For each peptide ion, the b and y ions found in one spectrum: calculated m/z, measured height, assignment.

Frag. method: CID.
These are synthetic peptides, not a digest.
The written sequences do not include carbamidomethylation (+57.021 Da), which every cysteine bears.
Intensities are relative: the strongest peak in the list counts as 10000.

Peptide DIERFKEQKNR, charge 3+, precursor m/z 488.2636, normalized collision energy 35
{175.119, 5831} y1
{229.118, 833} b2
{273.161, 556} y4²⁺
{289.162, 1111} y2
{331.169, 1388} b5²⁺
{337.683, 556} y5²⁺
{358.161, 2776} b3
{395.216, 833} b6²⁺
{401.730, 1666} y6²⁺
{417.257, 3332} y3
{459.738, 5553} b7²⁺
{514.262, 556} b4
{523.767, 833} b8²⁺
{545.315, 4166} y4
{553.315, 3054} y8²⁺
{587.814, 3888} b9²⁺
{617.836, 10000} y9²⁺
{644.836, 2222} b10²⁺
{661.330, 833} b5
{674.358, 2500} y5
{789.425, 1666} b6
{918.468, 556} b7

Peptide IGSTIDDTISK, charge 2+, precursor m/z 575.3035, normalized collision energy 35
{171.113, 500} b2
{234.145, 1000} y2
{258.145, 800} b3
{347.229, 400} y3
{359.193, 900} b4
{396.211, 300} y7²⁺
{446.735, 200} y8²⁺
{448.277, 1500} y4
{472.277, 3999} b5
{490.251, 1801} y9²⁺
{518.761, 200} y10²⁺
{563.304, 1700} y5
{587.304, 500} b6
{678.330, 10000} y6
{702.330, 700} b7
{791.415, 5498} y7
{803.378, 200} b8
{892.462, 2800} y8
{916.462, 400} b9
{979.494, 4700} y9
{1003.494, 200} b10
{1036.516, 4199} y10

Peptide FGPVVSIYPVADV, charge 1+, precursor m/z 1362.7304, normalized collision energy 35
{401.218, 300} b4
{500.287, 3101} b5
{587.319, 200} b6
{663.335, 7598} y6
{700.403, 800} b7
{776.419, 500} y7
{863.451, 10000} y8
{960.519, 800} b9
{962.519, 1899} y9
{1059.587, 3701} b10
{1061.588, 100} y10
{1130.625, 5298} b11
{1158.641, 1899} y11
{1215.662, 200} y12
{1245.651, 6899} b12

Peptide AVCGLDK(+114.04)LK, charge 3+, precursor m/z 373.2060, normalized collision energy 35
{147.113, 100} y1
{171.113, 1200} b2
{251.671, 100} y3²⁺
{260.197, 300} y2
{309.184, 100} y4²⁺
{331.143, 300} b3
{365.727, 200} y5²⁺
{388.165, 200} b4
{394.237, 400} y6²⁺
{429.711, 200} b7²⁺
{474.253, 10000} y7²⁺
{501.249, 200} b5
{502.335, 1200} y3
{523.787, 300} y8²⁺
{617.362, 300} y4

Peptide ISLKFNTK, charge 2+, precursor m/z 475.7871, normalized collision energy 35
{147.113, 300} y1
{201.123, 1100} b2
{248.160, 300} y2
{314.207, 100} b3
{319.187, 300} y5²⁺
{362.203, 500} y3
{375.729, 4500} y6²⁺
{402.734, 100} b7²⁺
{419.245, 10000} y7²⁺
{442.302, 400} b4
{509.272, 3799} y4
{589.371, 300} b5
{637.367, 3401} y5
{703.414, 500} b6
{750.451, 4099} y6
{804.461, 1000} b7
{837.483, 2100} y7

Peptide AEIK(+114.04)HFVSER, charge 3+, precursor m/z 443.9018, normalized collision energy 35
{175.119, 200} y1
{201.087, 2000} b2
{304.162, 100} y2
{314.171, 200} b3
{319.169, 400} y5²⁺
{347.188, 300} b5²⁺
{387.698, 1200} y6²⁺
{391.194, 2500} y3
{420.722, 700} b6²⁺
{470.256, 1100} b7²⁺
{490.262, 1400} y4
{508.767, 3999} y7²⁺
{556.309, 400} b4
{565.309, 10000} y8²⁺
{578.293, 200} b9²⁺
{629.831, 800} y9²⁺
{637.330, 1100} y5
{693.368, 400} b5
{774.389, 600} y6

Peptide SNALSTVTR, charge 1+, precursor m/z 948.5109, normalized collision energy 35
{273.119, 3875} b3
{276.167, 625} y2
{375.235, 3374} y3
{386.203, 5752} b4
{473.235, 2250} b5
{476.283, 6499} y4
{563.315, 4875} y5
{574.283, 2500} b6
{673.352, 3250} b7
{676.399, 5625} y6
{747.436, 10000} y7
{774.399, 1875} b8
{861.479, 3501} y8

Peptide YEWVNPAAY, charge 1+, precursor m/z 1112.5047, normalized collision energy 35
{421.208, 1700} y4
{479.193, 800} b3
{535.251, 1801} y5
{578.261, 700} b4
{634.320, 300} y6
{692.304, 3101} b5
{789.357, 400} b6
{820.399, 1000} y7
{860.394, 1700} b7
{931.431, 10000} b8

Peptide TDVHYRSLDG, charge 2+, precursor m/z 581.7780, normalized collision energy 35
{191.066, 100} y2
{217.082, 300} b2
{316.150, 200} b3
{386.690, 900} b6²⁺
{424.206, 4399} y7²⁺
{430.206, 500} b7²⁺
{453.209, 1200} b4
{473.741, 10000} y8²⁺
{486.749, 2000} b8²⁺
{531.254, 600} y9²⁺
{544.262, 3301} b9²⁺
{547.283, 1400} y5
{616.273, 600} b5
{710.347, 6099} y6
{772.374, 700} b6
{847.406, 2600} y7
{859.406, 200} b7
{946.474, 400} y8
{972.490, 300} b8

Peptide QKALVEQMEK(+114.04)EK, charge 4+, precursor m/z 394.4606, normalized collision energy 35
{129.084, 900} b2²⁺
{147.113, 700} y1
{173.436, 300} y3³⁺
{216.450, 100} y4³⁺
{221.145, 200} b4²⁺
{257.161, 3000} b2
{259.650, 700} y3²⁺
{270.679, 1700} b5²⁺
{276.155, 1801} y2
{302.816, 300} y6³⁺
{324.172, 700} y4²⁺
{328.198, 500} b3
{335.200, 1300} b6²⁺
{345.831, 800} y7³⁺
{378.854, 2400} y8³⁺
{399.229, 800} b7²⁺
{416.548, 500} y9³⁺
{433.896, 1100} b10³⁺
{440.227, 200} y10³⁺
{441.282, 1100} b4
{453.721, 2300} y6²⁺
{464.750, 2900} b8²⁺
{476.910, 1200} b11³⁺
{482.926, 4500} y11³⁺
{518.293, 10000} y3
{529.271, 600} b9²⁺
{540.350, 700} b5
{567.777, 1300} y8²⁺
{624.319, 200} y9²⁺
{647.336, 1899} y4
{650.340, 100} b10²⁺
{659.837, 400} y10²⁺
{669.393, 400} b6
{778.376, 700} y5
{797.452, 200} b7
{906.435, 200} y6